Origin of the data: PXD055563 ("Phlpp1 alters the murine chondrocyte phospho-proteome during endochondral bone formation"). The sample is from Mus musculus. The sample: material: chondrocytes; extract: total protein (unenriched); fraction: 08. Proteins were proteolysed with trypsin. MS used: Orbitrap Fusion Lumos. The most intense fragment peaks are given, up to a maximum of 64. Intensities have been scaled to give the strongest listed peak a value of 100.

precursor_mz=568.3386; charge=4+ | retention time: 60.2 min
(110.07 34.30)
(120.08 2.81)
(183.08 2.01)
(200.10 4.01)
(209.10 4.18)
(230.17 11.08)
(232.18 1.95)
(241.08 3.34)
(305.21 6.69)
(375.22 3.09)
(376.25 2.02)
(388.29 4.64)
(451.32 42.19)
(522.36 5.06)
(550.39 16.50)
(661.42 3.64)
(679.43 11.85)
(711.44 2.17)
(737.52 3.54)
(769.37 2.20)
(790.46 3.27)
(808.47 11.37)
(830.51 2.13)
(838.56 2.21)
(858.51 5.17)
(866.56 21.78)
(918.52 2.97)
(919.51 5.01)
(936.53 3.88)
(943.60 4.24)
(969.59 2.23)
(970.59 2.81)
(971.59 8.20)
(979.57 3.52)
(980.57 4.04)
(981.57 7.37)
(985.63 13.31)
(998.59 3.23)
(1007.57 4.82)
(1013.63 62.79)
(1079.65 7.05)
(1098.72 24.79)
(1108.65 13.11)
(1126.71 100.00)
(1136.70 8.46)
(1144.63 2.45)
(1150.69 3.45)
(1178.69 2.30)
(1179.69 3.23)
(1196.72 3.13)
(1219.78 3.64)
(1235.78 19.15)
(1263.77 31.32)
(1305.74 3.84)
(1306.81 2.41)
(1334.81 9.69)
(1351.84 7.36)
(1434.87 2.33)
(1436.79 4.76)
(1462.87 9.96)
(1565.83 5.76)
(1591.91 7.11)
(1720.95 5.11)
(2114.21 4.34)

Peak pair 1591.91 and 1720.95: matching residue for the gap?
For a gap of 129.04, the match is glutamate (E), with residue mass 129.04.

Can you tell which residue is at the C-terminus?
Lysine, written K.

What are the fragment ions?
110.07 imm(H), 120.08 imm(F), 200.10 int. AQ, 209.10 int. HA, 305.21 cleaved tag, 451.32 y1, 550.39 y2, 661.42 y3-H2O, 679.43 y3, 737.52 b1, 790.46 y4-H2O, 808.47 y4, 838.56 a2, 866.56 b2, 918.52 y5-H2O, 919.51 y5-NH3, 936.53 y5, 985.63 a3, 1007.57 y6, 1013.63 b3, 1098.72 a4, 1126.71 b4, 1144.63 y7, 1235.78 a5, 1263.77 b5, 1306.81 a6, 1334.81 b6, 1434.87 a7, 1462.87 b7, 1591.91 b8, 1720.95 b9

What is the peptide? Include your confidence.
- [TMTpro]-K[TMTpro]EFLHAQEEVK[TMTpro]	very high, 99%

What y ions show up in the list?
y1, y2, y3, y4, y5, y6 and y7.

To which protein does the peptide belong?
26S proteasome regulatory subunit 6B (Psmc4, P54775), residues 70 to 80.

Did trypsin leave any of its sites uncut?
Yes; the enzyme missed 1, after K1.